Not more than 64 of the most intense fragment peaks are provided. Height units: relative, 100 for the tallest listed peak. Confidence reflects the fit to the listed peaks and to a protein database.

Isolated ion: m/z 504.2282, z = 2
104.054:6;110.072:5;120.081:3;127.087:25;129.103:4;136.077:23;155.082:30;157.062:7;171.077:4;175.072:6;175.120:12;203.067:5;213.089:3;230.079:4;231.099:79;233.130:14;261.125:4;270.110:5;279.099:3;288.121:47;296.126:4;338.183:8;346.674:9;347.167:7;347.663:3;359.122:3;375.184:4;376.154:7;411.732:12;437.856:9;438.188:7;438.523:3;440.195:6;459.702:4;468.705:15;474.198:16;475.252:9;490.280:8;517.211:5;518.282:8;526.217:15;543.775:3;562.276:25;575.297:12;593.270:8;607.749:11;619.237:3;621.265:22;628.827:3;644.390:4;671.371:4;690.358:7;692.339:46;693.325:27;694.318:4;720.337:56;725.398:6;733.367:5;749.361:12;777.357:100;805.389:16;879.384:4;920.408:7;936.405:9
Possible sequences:
#1 SDDRFVGPD: almost certain
Molecular formula: C42H62N12O17 | Calculated mass: 1006.4356 Da | Precursor mass error: +6.2 ppm | Intensity explained: 58% | Backbone bonds with an ion: 7 of 8 | Protein: tRNA (N6-threonylcarbamoyladenosine(37)-N6)-methyltransferase TrmO (tsaA, A0A4P6HP69) | Position in protein: 159-167 | Observed mass: 1006.442 Da | Residues whose order the peaks leave open: P8-D9
Interpreted peaks:
104.054:6 = ?;110.072:5 = ?;120.081:3 = immonium F;127.087:25 = internal GP-CO;129.103:4 = ?;136.077:23 = ?;155.082:30 = internal GP;157.062:7 = ?;171.077:4 = ?;175.072:6 = a2;175.120:12 = ?;203.067:5 = b2;213.089:3 = y2-H2O;230.079:4 = ?;231.099:79 = y2;233.130:14 = ?;261.125:4 = ?;270.110:5 = y3-H2O;279.099:3 = ?;288.121:47 = y3;296.126:4 = ?;338.183:8 = ?;346.674:9 = ?;347.167:7 = ?;347.663:3 = ?;359.122:3 = ?;375.184:4 = ?;376.154:7 = ?;411.732:12 = ?;437.856:9 = ?;438.188:7 = ?;438.523:3 = ?;440.195:6 = ?;459.702:4 = ?;468.705:15 = ?;474.198:16 = b4;475.252:9 = ?;490.280:8 = ?;517.211:5 = ?;518.282:8 = ?;526.217:15 = ?;543.775:3 = ?;562.276:25 = ?;575.297:12 = ?;593.270:8 = a5;607.749:11 = ?;619.237:3 = ?;621.265:22 = b5;628.827:3 = ?;644.390:4 = ?;671.371:4 = ?;690.358:7 = y6;692.339:46 = a6;693.325:27 = ?;694.318:4 = ?;720.337:56 = b6;725.398:6 = ?;733.367:5 = ?;749.361:12 = a7;777.357:100 = b7;805.389:16 = y7;879.384:4 = ?;920.408:7 = y8;936.405:9 = ?

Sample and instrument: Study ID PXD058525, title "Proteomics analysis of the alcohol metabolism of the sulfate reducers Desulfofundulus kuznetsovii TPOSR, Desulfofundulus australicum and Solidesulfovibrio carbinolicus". Experimental condition: material: cells; genotype: wild type; treatment: electron donor: ethanol; dose: 20 mM; medium: sulfate basal medium with cobalt and vitamin B12; time: mid-exponential phase. Cleaved with trypsin. Spectra were recorded on Orbitrap Exploris 480 using HCD fragmentation.